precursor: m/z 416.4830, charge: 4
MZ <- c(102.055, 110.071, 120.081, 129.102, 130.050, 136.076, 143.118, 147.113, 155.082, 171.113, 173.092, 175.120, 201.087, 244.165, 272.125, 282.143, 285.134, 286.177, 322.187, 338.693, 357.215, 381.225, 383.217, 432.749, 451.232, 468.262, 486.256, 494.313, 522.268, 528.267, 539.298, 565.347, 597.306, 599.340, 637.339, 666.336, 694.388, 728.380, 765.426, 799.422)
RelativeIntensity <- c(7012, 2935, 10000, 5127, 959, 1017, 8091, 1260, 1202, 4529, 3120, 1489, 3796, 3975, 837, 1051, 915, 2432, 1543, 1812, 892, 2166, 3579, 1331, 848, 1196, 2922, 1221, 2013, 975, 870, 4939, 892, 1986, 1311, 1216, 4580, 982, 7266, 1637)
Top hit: VKEEIEAVAEAIHPK
How sure: very high, 99%
Other candidates: none found
Mods: none
Formula: C74H123N19O24
Calculated mass: 1661.8988 Da
Error: +2.4 ppm
Share of listed intensity explained: 74%
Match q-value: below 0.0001
Precursor neutral mass: 1661.903 Da
Order not fixed by the main ion series: V1-E3
Peaks accounted for: 143.118 is AV-CO internal, 765.426 is y7, 102.055 is immonium E, 129.102 is y1-H2O, 565.347 is y5, 694.388 is y6, 171.113 is AV internal, 244.165 is y2, 201.087 is EA internal, 383.217 is y7++, 173.092 is EA-CO internal, 110.071 is immonium H, 486.256 is b4, 381.225 is y3, 599.340 is b5, 338.693 is y6-H2O++, 799.422 is b7, 322.187 is AIH internal, 432.749 is y8++, 147.113 is y1, 494.313 is y4, 728.380 is b6, 357.215 is b3, 451.232 is EAIH internal, 272.125 is AEA internal

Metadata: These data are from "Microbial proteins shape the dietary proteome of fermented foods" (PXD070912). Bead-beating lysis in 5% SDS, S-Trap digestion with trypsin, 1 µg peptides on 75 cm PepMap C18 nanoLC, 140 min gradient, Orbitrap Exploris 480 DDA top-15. Experimental condition: material: tempeh; extract: SDS lysate, S-Trap tryptic peptides. enzyme=trypsin. Mass spectrometer Orbitrap Exploris 480, fragmentation HCD.